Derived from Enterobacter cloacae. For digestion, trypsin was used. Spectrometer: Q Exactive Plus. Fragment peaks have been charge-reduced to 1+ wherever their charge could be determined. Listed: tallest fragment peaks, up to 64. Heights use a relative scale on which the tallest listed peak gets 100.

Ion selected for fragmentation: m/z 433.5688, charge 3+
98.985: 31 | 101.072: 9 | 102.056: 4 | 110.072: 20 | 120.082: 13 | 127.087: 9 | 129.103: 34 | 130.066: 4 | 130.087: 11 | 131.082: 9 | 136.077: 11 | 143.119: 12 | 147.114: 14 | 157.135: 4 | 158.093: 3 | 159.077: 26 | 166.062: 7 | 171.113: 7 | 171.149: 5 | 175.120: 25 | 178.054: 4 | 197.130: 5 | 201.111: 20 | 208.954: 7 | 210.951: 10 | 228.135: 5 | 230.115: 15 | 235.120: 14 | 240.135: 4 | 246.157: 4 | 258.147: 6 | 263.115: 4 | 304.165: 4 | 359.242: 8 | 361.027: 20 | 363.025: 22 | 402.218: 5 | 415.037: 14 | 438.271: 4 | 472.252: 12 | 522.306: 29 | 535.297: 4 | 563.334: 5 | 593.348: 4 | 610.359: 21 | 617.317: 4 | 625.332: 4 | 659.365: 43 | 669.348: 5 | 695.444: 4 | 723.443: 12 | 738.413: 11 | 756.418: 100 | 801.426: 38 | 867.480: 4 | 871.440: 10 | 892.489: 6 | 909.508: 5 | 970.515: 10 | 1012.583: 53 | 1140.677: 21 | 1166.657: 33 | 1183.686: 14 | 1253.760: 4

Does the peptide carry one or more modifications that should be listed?
The answer is no.

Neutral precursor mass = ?
Subtract 1.00728 from the m/z and multiply the result by 3: 1297.685 Da.

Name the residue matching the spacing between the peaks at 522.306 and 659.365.
The interval measures 137.059 and matches histidine (H), residue mass 137.059.

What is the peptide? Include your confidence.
{"TGAVVDPHYIAR": 0.90}

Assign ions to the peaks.
* 110.072 = imm(H)
* 131.082 = a_2
* 136.077 = imm(Y)
* 158.093 = y_1-NH3
* 159.077 = b_2
* 175.120 = y_1
* 228.135 = int(GAV)
* 230.115 = b_3
* 246.157 = y_2
* 359.242 = y_3
* 522.306 = y_4
* 535.297 = y_9²⁺
* 659.365 = y_5
* 756.418 = y_6
* 871.440 = y_7
* 970.515 = y_8

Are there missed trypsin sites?
There are none.

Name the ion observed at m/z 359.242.
Peak at m/z 359.242, assigned y_3: the last 3 residues (IAR), charge 1+.

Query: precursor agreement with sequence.
The m/z should be 433.5666 in theory, so the error is +5.1 ppm.